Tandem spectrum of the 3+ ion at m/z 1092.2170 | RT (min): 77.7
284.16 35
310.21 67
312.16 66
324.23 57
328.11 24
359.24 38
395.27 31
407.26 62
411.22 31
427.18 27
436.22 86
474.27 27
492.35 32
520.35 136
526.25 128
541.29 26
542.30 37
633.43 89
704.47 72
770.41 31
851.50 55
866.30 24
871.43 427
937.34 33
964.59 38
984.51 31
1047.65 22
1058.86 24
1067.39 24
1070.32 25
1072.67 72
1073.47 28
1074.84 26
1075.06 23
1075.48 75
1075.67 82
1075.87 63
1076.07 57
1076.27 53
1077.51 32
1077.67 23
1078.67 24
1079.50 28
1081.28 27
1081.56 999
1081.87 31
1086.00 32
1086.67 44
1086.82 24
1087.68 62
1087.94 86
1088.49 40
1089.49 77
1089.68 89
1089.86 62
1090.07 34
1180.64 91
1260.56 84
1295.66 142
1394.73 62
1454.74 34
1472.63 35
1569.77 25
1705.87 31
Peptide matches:
  [Delta:H(2)C(2)]-LGIPIIAM[Oxidation]LDTNC[Carbamidomethyl]DPDVVDVPIPANDDAIR | 85%
Calculated mass: 3273.6261 Da
Share of listed intensity explained: 66%
Backbone bonds with an ion: 17 of 29
Observed mass: 3273.629 Da
Order taken from the database: L1-I3, D10-C13, P15-V17, P23-D26, A28-R30
Explained peaks: [(359.24, "y3+"), (474.27, "y4+"), (871.43, "y8+"), (436.22, "y8++"), (984.51, "y9+"), (1081.56, "y10+"), (541.29, "y10++"), (1180.64, "y11+"), (1295.66, "y12+"), (1394.73, "y13+"), (1705.87, "y16+"), (310.21, "b3+"), (407.26, "b4+"), (520.35, "b5+"), (633.43, "b6+"), (704.47, "b7+"), (851.50, "b8+"), (964.59, "b9+"), (1454.74, "b13+"), (1569.77, "b14+"), (492.35, "a5+"), (312.16, "internal PDV"), (324.23, "internal IPI"), (328.11, "internal DPD"), (395.27, "internal PIIA"), (411.22, "internal PDVV"), (427.18, "internal DPDV"), (526.25, "internal PDVVD"), (542.30, "internal PIIAM[Oxidation]")]

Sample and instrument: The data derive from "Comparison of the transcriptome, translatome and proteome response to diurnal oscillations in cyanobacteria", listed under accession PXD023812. This sample is of Synechocystis sp. PCC 6803 substr. GT-I origin. The sample: strain: PCC 6803 substrain GT-I; material: cells; medium: BG-11; setting: turbidostat photobioreactor, artificial day-night light regime, 7% CO2. Digestion protease: trypsin. Acquired on Q Exactive HF with HCD.